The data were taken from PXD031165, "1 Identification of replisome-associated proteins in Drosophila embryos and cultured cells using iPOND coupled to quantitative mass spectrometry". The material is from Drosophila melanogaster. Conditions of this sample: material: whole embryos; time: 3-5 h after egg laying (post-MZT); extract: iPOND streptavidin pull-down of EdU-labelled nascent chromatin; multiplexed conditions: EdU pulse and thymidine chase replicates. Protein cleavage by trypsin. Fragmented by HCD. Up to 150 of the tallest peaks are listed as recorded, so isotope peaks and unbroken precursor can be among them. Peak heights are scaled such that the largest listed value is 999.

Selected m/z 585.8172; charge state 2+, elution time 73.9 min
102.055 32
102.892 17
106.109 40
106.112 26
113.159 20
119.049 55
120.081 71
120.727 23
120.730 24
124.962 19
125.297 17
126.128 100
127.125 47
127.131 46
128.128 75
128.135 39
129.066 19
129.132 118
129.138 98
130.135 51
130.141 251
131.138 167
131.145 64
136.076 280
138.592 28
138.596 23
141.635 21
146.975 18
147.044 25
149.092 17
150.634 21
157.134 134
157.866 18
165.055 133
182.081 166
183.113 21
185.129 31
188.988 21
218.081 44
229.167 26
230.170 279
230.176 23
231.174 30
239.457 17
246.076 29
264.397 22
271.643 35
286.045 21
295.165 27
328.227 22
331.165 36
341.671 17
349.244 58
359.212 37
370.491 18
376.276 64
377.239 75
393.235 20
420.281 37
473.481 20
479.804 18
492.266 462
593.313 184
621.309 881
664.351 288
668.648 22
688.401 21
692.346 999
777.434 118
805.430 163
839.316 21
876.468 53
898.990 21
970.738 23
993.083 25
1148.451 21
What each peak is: 182.081 is y1, 295.165 is y2, 377.239 is b1, 492.266 is b2, 621.309 is b3, 692.346 is b4, 805.430 is b5, 876.468 is b6, 349.244 is a1, 593.313 is a3, 664.351 is a4, 777.434 is a5, 157.134 is internal AI-CO, 185.129 is internal AI, 102.055 is immonium E, 120.081 is immonium F, 136.076 is immonium Y, 230.170 is whole tag, 126.128 is reporter, 127.125 is reporter, 127.131 is reporter, 128.128 is reporter, 128.135 is reporter, 129.132 is reporter, 129.138 is reporter, 130.135 is reporter, 130.141 is reporter, 131.138 is reporter, 131.145 is reporter, 231.174 is whole tag M+1
Peptide candidates:
* [TMT6plex]-FDEAIALY | firm
Modifications: a TMT 6/10/11-plex tag on the N-terminus | Chemical formula: C53[13C]4H84N9[15N]O16 | Theoretical neutral mass: 1169.6171 Da | Error: +2.3 ppm | Backbone bonds with an ion: 7 of 7 | Taxon: Drosophila melanogaster | Order not shown by the fragments: none